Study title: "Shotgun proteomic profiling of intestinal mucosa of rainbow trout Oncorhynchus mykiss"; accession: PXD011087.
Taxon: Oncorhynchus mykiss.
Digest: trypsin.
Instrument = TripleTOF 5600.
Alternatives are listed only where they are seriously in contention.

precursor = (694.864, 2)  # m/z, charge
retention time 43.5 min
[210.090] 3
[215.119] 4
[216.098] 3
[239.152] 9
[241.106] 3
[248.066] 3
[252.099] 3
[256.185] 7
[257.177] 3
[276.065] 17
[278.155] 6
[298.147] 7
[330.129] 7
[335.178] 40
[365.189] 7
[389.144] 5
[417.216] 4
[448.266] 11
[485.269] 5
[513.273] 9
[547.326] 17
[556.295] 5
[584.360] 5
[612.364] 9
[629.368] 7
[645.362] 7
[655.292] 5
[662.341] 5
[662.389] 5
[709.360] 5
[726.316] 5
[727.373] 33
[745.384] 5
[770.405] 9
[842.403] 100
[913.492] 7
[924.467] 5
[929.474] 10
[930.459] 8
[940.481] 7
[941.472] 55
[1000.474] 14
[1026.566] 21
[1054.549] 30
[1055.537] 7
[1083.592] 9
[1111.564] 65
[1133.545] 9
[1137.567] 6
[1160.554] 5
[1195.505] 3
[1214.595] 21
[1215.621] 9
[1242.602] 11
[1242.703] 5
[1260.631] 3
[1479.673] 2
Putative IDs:
* VRQEVDDVLGMK (possible, 50%)
* VRQEVDDVIGMK (possible, 50%)
Mass alone cannot separate the I and L versions.
Assignments, taking the likeliest candidate: 842.403 [b7+], 1111.564 [b10+], 941.472 [b8+], 335.178 [y3+], 727.373 [b6+], 1054.549 [b9+], 547.326 [y5+], 448.266 [y4+], 1242.602 [b11+], 513.273 [b4+], 239.152 [b2-NH3+], 1133.545 [y10+], 330.129 [internal-VDD], 278.155 [y2+], 662.341 [y6+], 556.295 [b10++], 709.360 [b6-H2O+]